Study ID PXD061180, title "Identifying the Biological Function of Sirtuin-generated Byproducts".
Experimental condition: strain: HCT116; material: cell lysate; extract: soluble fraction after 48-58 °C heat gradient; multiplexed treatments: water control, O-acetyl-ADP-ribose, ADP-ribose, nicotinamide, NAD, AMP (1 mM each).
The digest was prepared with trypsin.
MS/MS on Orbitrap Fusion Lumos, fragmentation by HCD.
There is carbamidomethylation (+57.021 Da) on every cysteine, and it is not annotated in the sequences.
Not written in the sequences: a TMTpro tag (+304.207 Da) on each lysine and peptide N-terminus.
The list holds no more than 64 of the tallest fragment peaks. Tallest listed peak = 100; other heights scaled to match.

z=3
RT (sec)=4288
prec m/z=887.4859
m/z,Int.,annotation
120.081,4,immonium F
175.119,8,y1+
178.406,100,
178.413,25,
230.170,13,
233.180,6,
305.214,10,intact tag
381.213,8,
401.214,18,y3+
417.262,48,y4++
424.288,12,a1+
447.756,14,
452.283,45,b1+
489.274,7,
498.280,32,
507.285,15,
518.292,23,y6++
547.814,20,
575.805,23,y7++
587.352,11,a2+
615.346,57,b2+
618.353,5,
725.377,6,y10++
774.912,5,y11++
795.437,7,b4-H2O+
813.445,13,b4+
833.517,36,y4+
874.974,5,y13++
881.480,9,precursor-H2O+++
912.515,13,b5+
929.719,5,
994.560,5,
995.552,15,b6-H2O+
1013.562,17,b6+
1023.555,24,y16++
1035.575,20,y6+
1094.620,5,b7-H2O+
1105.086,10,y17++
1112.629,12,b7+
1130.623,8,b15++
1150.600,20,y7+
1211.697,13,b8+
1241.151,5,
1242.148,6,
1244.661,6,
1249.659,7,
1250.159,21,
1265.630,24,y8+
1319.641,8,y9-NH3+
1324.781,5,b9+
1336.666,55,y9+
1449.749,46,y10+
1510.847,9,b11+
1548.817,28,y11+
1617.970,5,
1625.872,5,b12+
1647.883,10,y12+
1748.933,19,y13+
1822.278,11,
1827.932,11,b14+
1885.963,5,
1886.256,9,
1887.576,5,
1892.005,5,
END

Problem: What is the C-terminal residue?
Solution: It is arginine (R).

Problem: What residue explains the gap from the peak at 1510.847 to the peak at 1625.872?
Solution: The difference is 115.025, which corresponds to aspartate (D), residue mass 115.027.

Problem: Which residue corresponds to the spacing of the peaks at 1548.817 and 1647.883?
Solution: The residue matching the gap of 99.066 is valine (V), residue mass 99.068.

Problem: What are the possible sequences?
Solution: FYPTVTVVIADDSDKPER
Reliability: high, 99%

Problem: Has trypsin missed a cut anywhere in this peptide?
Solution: It has none.

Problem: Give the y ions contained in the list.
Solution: y1, y3, y4, y6, y7, y8, y9, y10, y11, y12, y13, y16 and y17.

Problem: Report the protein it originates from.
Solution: Beta-1,4 N-acetylgalactosaminyltransferase 1 (B4GALNT1, Q00973), residues 302 to 319.

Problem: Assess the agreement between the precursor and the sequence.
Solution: The error is +0.2 ppm relative to the theoretical m/z of 887.4858.